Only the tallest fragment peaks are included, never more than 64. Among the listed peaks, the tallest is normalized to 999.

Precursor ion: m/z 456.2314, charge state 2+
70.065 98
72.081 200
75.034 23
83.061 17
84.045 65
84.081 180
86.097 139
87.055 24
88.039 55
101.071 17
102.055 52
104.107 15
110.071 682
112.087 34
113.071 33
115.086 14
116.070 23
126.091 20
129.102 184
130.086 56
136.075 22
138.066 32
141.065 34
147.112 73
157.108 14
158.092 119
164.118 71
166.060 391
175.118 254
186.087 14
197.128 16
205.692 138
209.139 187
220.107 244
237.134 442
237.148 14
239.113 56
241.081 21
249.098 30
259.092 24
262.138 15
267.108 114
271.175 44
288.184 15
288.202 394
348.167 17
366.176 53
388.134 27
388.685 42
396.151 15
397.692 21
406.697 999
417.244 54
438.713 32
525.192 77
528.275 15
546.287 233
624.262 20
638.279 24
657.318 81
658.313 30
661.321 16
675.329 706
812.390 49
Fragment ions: 175.118 is y1, 288.202 is y2, 417.244 is y3, 546.287 is y4, 675.329 is y5, 812.390 is y6, 406.697 is y6 2+, 237.134 is b2, 366.176 is b3, 624.262 is b5, 157.108 is y1-H2O, 158.092 is y1-NH3, 271.175 is y2-NH3, 528.275 is y4-H2O, 657.318 is y5-H2O, 397.692 is y6-H2O 2+, 348.167 is b3-H2O, 209.139 is a2, 239.113 is internal-HE-CO, 241.081 is internal-EE-H2O, 249.098 is internal-HE-H2O, 259.092 is internal-EE, 267.108 is internal-HE, 388.134 is internal-EEE, 396.151 is internal-HEE, 525.192 is internal-HEEE, 72.081 is Imm-V, 84.045 is Imm-E-H2O, 86.097 is Imm-L/I, 102.055 is Imm-E, 110.071 is Imm-H, 112.087 is Imm-R-NH3
Interpretation: VHEEEIR (firm)
PTMs: none | Chemical formula: C38H62N12O14 | Calculated monoisotopic mass: 910.4508 Da | Precursor mass error: -2.8 ppm | Share of listed intensity explained: 73% | Backbone bonds with an ion: 6 of 6 | Protein's organism: Mus musculus | Observed mass: 910.448 Da | Order not shown by the fragments: none

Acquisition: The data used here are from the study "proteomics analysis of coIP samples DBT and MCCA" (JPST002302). Biological source: Mus musculus. Sample details: genotype: wild type; treatment: anti-MCCA antibody pull-down. The protease used was trypsin. MS instrument: Q Exactive | fragmentation: HCD.